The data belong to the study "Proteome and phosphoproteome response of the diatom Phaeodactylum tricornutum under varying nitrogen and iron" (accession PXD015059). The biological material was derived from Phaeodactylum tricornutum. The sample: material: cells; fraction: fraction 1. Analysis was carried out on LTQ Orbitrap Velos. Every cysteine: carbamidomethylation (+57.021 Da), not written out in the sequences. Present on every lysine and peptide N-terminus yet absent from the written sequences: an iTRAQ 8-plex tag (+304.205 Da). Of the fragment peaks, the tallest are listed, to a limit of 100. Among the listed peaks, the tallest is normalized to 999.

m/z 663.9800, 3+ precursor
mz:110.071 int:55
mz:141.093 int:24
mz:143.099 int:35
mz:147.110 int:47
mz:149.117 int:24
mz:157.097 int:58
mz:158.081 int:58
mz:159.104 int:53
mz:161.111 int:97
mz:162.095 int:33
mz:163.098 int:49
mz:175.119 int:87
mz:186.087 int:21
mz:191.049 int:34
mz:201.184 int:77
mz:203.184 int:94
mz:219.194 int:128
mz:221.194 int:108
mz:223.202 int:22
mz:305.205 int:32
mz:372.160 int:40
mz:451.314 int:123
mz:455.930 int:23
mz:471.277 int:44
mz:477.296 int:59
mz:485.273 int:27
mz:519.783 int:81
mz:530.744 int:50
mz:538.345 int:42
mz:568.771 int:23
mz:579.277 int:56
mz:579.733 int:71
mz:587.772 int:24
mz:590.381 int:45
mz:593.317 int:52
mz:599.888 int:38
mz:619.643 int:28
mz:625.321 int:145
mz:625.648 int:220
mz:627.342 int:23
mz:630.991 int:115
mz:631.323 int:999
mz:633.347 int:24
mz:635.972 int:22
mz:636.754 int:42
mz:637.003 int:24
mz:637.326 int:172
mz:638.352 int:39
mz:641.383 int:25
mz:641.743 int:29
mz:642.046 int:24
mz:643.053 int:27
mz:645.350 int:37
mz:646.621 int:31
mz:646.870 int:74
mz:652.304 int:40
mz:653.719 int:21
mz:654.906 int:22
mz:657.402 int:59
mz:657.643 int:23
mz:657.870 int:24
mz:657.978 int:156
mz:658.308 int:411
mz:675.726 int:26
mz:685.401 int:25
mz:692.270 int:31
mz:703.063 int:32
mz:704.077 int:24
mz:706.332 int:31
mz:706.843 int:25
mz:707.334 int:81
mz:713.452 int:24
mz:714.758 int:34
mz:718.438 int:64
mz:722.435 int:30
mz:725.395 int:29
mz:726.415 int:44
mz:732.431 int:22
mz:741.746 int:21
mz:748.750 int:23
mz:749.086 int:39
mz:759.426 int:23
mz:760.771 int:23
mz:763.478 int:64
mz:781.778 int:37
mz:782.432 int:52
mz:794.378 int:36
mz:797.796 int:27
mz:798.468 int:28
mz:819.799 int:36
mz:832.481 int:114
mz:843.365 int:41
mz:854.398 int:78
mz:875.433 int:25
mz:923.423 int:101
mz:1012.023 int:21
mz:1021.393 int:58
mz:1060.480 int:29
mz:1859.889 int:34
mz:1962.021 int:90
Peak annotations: y1 +R (175.12) | y5 (579.28) | y6 +Q (707.33) | y7 +F (854.40) | y8 +S[Phospho] (1021.39) | y9^2+ +H (579.73) | y10^2+ +N (636.75) | b2 +TA (477.30) | b3 +L (590.38) | b4 +Q (718.44) | b5 +N (832.48) | b6^2+ +H (485.27) | b7^2+ +S[Phospho] (568.77) | b9^2+ +FQ (706.33) | y8-H3PO4 (923.42) | y9-H3PO4 (1060.48) | y9-H3PO4^2+ (530.74) | y10-H3PO4^2+ (587.77) | y11-NH3^2+ (692.27) | b7-H3PO4^2+ (519.78) | b8-H3PO4^2+ (593.32) | prec-H3PO4^3+ (631.32) | prec-H2O^3+ (657.98) | prec-NH3^3+ (658.31) | H immonium (110.07) | b9^2+ 13C (706.84)
Candidate: TALQNHS[Phospho]FQSSTER 99%
PTMs: phosphorylation on S7; Calculated mass: 1988.9260 Da; Matched intensity: 45%; Bonds covered: 9 of 13; Observed mass: 1988.918 Da; Residues whose order the peaks leave open: T1-A2, S10-E13